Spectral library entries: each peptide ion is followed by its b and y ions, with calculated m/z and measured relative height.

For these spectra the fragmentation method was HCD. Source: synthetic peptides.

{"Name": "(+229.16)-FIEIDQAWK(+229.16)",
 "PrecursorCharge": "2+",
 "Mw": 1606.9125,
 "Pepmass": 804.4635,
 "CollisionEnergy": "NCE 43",
 "m_z": [376.276, 377.239, 490.323, 562.355, 619.365, 633.392, 732.449, 761.451, 847.476, 876.478, 975.535, 989.562, 1046.572, 1118.604, 1231.688],
 "ab": [550, 1000, 330, 310, 570, 150, 90, 130, 350, 80, 130, 40, 70, 30, 20],
 "ann": ["y1", "b1", "b2", "y2", "b3", "y3", "b4", "y4", "b5", "y5", "b6", "y6", "b7", "y7", "y8"]}

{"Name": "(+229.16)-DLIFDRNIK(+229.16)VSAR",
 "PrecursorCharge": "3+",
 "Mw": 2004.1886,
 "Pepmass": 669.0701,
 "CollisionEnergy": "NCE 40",
 "m_z": [175.119, 246.156, 345.197, 432.257, 458.281, 508.824, 571.365, 586.875, 718.434, 831.007, 833.461, 880.527, 916.046, 1016.641],
 "ab": [560, 120, 710, 100, 360, 260, 320, 1000, 190, 340, 450, 160, 530, 140],
 "ann": ["y1", "y2", "b1", "y4", "b2", "y7(2+)", "b3", "y8(2+)", "b4", "y12(2+)", "b5", "b11(2+)", "b12(2+)", "y7"]}

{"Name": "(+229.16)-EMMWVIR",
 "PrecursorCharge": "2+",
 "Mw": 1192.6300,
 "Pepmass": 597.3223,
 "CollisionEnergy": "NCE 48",
 "m_z": [175.119, 288.203, 359.213, 387.271, 490.253, 573.351, 621.294, 704.391, 807.373, 835.432, 906.442],
 "ab": [590, 70, 640, 40, 1000, 40, 730, 20, 110, 60, 10],
 "ann": ["y1", "y2", "b1", "y3", "b2", "y4", "b3", "y5", "b4", "y6", "b5"]}

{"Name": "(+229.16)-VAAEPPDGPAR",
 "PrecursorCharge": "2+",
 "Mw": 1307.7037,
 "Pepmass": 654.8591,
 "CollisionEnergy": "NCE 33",
 "m_z": [175.119, 329.239, 400.230, 400.276, 471.313, 600.355, 612.310, 697.408, 709.363, 838.405, 909.488, 966.509, 980.480, 1134.599],
 "ab": [130, 220, 1000, 110, 170, 660, 20, 40, 450, 30, 410, 50, 180, 20],
 "ann": ["y1", "b1", "y4", "b2", "b3", "b4", "y6", "b5", "y7", "y8", "b7", "b8", "y10", "b10"]}

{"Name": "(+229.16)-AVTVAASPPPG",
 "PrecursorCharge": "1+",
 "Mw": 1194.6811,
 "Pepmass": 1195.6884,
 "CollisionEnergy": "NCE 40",
 "m_z": [173.092, 270.145, 301.207, 367.198, 400.276, 501.323, 600.392, 671.429, 742.466, 829.498],
 "ab": [360, 720, 730, 160, 670, 1000, 640, 690, 190, 30],
 "ann": ["y2", "y3", "b1", "y4", "b2", "b3", "b4", "b5", "b6", "b7"]}

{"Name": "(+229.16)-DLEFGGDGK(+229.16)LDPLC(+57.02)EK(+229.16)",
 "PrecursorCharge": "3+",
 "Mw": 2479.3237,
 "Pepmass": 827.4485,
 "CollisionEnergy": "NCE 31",
 "m_z": [345.197, 376.276, 438.247, 458.281, 505.318, 587.324, 689.374, 730.931, 734.392, 745.916, 759.442, 778.433, 803.430, 816.955, 845.466, 848.435, 873.977, 875.486, 908.498, 947.511, 963.462, 990.513, 1012.032, 1053.035, 1068.574, 1103.597, 1605.852],
 "ab": [70, 110, 10, 30, 20, 80, 30, 10, 30, 40, 490, 20, 1000, 30, 10, 20, 50, 640, 20, 60, 310, 40, 20, 30, 40, 20, 10],
 "ann": ["b1", "y1", "y5(2+)", "b2", "y2", "b3", "b9(2+)", "y8(2+)", "b4", "b10(2+)", "y9(2+)", "y4", "b11(2+)", "y10(2+)", "y11(2+)", "b6", "y12(2+)", "y5", "b13(2+)", "y13(2+)", "b7", "y6", "y14(2+)", "b15(2+)", "y15(2+)", "y7", "b11"]}

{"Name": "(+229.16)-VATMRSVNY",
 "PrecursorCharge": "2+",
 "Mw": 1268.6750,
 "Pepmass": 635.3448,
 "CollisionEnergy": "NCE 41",
 "m_z": [182.081, 296.124, 329.239, 394.736, 400.276, 438.252, 487.786, 501.323, 632.364, 638.326, 769.366, 870.414, 941.451],
 "ab": [144, 189, 600, 322, 611, 111, 133, 1000, 456, 122, 144, 211, 567],
 "ann": ["y1", "y2", "b1", "b5(2+)", "b2", "b6(2+)", "b7(2+)", "b3", "b4", "y5", "y6", "y7", "y8"]}

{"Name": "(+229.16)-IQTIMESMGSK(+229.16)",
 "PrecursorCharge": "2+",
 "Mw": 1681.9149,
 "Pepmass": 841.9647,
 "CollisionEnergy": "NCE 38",
 "m_z": [343.254, 376.276, 463.308, 471.313, 520.329, 572.361, 651.370, 685.445, 738.402, 816.485, 867.444, 945.528, 998.485, 1032.560, 1111.569, 1163.600, 1212.617, 1220.622, 1307.654, 1340.675],
 "ab": [1000, 476, 286, 762, 595, 810, 333, 548, 619, 310, 381, 381, 619, 214, 214, 71, 238, 71, 48, 238],
 "ann": ["b1", "y1", "y2", "b2", "y3", "b3", "y4", "b4", "y5", "b5", "y6", "b6", "y7", "b7", "y8", "b8", "y9", "b9", "b10", "y10"]}

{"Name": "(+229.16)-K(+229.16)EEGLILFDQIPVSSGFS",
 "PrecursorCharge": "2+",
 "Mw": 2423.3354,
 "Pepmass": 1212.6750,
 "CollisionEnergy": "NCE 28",
 "m_z": [253.118, 484.204, 587.428, 680.325, 716.471, 752.445, 793.409, 816.474, 845.513, 873.016, 971.077, 1014.593, 1015.619, 1058.109, 1086.620, 1128.703, 1160.154, 1241.787, 1388.855, 1503.882, 1631.941, 1745.025],
 "ab": [10, 70, 30, 1000, 30, 200, 50, 500, 40, 620, 120, 40, 70, 20, 30, 90, 40, 70, 40, 50, 30, 90],
 "ann": ["y2", "y5", "b1", "y7", "b2", "b9(2+)", "y8", "b10(2+)", "b3", "b11(2+)", "b13(2+)", "b14(2+)", "b5", "b15(2+)", "b16(2+)", "b6", "b17(2+)", "b7", "b8", "b9", "b10", "b11"]}

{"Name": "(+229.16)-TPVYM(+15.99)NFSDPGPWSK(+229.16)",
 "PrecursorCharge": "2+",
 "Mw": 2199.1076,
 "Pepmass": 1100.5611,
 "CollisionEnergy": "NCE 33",
 "m_z": [331.218, 376.276, 463.308, 527.339, 690.402, 746.440, 803.461, 837.438, 900.514, 935.456, 951.481, 1015.541, 1098.549, 1102.573, 1249.641, 1300.608, 1363.684],
 "ab": [320, 130, 120, 120, 100, 120, 50, 20, 1000, 30, 20, 40, 20, 40, 20, 90, 10],
 "ann": ["b1", "y1", "y2", "b3", "b4", "y4", "y5", "b5", "y6", "y14(2+)", "b6", "y7", "b7", "y8", "y9", "b9", "y10"]}

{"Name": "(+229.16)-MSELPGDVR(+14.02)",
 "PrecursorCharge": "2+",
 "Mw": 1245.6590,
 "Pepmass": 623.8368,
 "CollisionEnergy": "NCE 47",
 "m_z": [189.135, 288.203, 361.211, 448.243, 557.304, 577.285, 670.388, 690.369, 959.471],
 "ab": [490, 1000, 140, 140, 20, 310, 10, 60, 20],
 "ann": ["y1", "y2", "b1", "b2", "y5", "b3", "y6", "b4", "b7"]}

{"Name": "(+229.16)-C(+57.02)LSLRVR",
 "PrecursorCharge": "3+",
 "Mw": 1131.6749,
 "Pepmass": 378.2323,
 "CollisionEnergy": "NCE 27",
 "m_z": [175.119, 215.648, 272.190, 274.187, 315.706, 390.201, 430.255, 479.789, 503.285, 543.373, 590.317, 630.405, 703.401, 743.489],
 "ab": [560, 40, 110, 260, 60, 1000, 680, 190, 450, 30, 350, 20, 30, 20],
 "ann": ["y1", "y3(2+)", "y4(2+)", "y2", "y5(2+)", "b1", "b5(2+)", "b6(2+)", "b2", "y4", "b3", "y5", "b4", "y6"]}

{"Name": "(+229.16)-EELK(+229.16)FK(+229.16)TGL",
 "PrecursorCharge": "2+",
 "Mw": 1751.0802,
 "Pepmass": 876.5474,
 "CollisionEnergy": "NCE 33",
 "m_z": [359.213, 488.255, 553.337, 576.381, 601.339, 632.923, 647.429, 697.445, 731.965, 782.489, 794.497, 811.000, 958.597, 1105.666, 1151.755, 1264.839, 1393.882],
 "ab": [320, 350, 100, 110, 170, 370, 280, 520, 1000, 740, 410, 400, 320, 160, 150, 180, 170],
 "ann": ["b1", "b2", "b5(2+)", "y6(2+)", "b3", "y7(2+)", "y4", "y8(2+)", "b6(2+)", "b7(2+)", "y5", "b8(2+)", "b4", "b5", "y6", "y7", "y8"]}